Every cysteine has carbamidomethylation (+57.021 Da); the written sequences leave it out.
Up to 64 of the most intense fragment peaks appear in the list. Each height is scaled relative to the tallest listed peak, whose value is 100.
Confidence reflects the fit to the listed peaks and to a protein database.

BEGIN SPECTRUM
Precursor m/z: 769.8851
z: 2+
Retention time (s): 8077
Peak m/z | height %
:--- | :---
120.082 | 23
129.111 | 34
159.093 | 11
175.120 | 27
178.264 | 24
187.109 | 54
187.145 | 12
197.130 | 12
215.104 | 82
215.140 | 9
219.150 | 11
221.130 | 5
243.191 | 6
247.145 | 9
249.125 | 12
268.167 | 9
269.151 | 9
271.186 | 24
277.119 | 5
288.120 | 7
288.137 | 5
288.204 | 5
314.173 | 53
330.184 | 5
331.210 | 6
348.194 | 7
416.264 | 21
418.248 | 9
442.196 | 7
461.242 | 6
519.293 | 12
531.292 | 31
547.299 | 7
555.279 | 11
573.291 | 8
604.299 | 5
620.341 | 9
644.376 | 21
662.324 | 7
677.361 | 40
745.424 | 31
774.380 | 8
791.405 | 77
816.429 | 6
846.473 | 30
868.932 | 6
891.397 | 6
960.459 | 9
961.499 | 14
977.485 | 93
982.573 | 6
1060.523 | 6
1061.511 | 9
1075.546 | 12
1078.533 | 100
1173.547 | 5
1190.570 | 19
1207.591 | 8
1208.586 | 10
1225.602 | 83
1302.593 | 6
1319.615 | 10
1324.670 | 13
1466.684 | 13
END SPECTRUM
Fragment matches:
175.120  y1 +R
331.210  y3 +GV
519.293  y5 +TS
620.341  y6 +T
677.361  y7 +G
791.405  y8 +N
977.485  y9 +W
1078.533  y10 +T
1225.602  y11 +F
1324.670  y12 +V
215.104  b2 +DV
314.173  b3 +V
461.242  b4 +F
774.380  y8-NH3
960.459  y9-NH3
1060.523  y10-H2O
1061.511  y10-NH3
1207.591  y11-H2O
1208.586  y11-NH3
604.299  y11-H2O++
187.109  a2
219.150  int VF-CO
221.130  int FT-CO
247.145  int VF
249.125  int FT
288.137  int TW
330.184  int VFT-H2O
348.194  int VFT
120.082  imm(F)
159.093  imm(W)
Peptide candidates:
#1 DVVFTWNGTTSGVR, probability 99%
Elemental formula: C68H103N19O22
Calculated mass: 1537.7525 Da
Precursor mass error: +2.0 ppm
Backbone bonds with an ion: 10 of 13
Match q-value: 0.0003
From protein: phosphoserine transaminase (serC, Q2K4M5)
Residues: 139-152
Organism: Rhizobium etli
Observed mass: 1537.756 Da
Order taken from the database: D1-V2, T10-S11, G12-V13

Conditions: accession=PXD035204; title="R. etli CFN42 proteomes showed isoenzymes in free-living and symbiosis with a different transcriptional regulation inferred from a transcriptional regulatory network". Sample: Rhizobium etli CFN 42. Sample conditions: strain: CFN42; material: bacteroids from root nodules; setting: symbiosis with Phaseolus vulgaris; time: 18 days post-inoculation. For digestion, trypsin was used. Setup: LTQ, HCD.